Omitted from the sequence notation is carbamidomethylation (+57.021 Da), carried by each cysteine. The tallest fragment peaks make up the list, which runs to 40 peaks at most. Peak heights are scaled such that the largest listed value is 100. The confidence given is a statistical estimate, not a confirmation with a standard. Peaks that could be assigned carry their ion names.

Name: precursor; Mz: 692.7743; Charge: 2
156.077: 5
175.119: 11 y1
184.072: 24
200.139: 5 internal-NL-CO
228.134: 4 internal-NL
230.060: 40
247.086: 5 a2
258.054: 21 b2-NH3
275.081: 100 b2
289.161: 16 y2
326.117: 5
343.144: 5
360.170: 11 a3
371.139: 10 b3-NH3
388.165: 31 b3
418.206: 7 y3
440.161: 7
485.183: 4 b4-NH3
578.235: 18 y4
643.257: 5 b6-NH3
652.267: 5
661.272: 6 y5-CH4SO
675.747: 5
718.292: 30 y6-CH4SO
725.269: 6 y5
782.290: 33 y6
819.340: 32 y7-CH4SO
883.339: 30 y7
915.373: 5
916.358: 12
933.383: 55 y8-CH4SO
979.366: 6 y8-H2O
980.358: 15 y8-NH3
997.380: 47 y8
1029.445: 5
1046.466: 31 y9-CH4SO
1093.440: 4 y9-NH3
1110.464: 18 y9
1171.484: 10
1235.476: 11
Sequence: CNLNTGM[+15.9949]CENR - almost certain
Elemental formula: C50H85N19O21S3 | Mass error: +0.8 ppm | Intensity explained: 80% | Bonds covered: 9 of 10 | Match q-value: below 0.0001 | Order taken from the database: C1-N2

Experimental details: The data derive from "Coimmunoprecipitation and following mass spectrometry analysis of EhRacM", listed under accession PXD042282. The specimen is from Entamoeba histolytica HM-1:IMSS. The proteins were cleaved with trypsin. Which instrument? Orbitrap Fusion Lumos.